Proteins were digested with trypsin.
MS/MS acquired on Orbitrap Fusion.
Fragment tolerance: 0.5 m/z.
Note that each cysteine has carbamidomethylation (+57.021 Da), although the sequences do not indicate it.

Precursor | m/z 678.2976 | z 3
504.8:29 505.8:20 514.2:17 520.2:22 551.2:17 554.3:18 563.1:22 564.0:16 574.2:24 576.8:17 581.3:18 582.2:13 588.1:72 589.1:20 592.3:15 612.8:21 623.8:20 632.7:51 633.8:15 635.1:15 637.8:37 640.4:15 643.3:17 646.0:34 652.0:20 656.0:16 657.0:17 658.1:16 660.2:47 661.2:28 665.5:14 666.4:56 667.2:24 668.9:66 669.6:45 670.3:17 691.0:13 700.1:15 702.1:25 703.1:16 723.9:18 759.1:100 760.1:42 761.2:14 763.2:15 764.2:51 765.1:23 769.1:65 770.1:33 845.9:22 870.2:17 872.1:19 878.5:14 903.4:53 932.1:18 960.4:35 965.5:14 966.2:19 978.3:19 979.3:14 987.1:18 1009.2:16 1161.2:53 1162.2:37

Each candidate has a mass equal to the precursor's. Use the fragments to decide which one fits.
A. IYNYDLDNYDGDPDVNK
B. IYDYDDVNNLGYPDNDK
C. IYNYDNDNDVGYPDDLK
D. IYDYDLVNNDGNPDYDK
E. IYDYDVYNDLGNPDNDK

Option: E; peptide: IYDYDVYNDLGNPDNDK.

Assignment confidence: 99%
Matched peaks: y10^2 at 551.2 | b9^2 at 581.3 | y5 at 588.1 | y5 M+1 at 589.1 | y11^2 at 632.7 | b10^2 at 637.8 | b11^2 at 666.4 | y6 at 702.1 | y7 at 759.1 | y7 M+1 at 760.1 | b6 at 769.1 | b6 M+1 at 770.1 | b7 at 932.1 | y16^2 at 960.4 | b9 at 1161.2 | b9 M+1 at 1162.2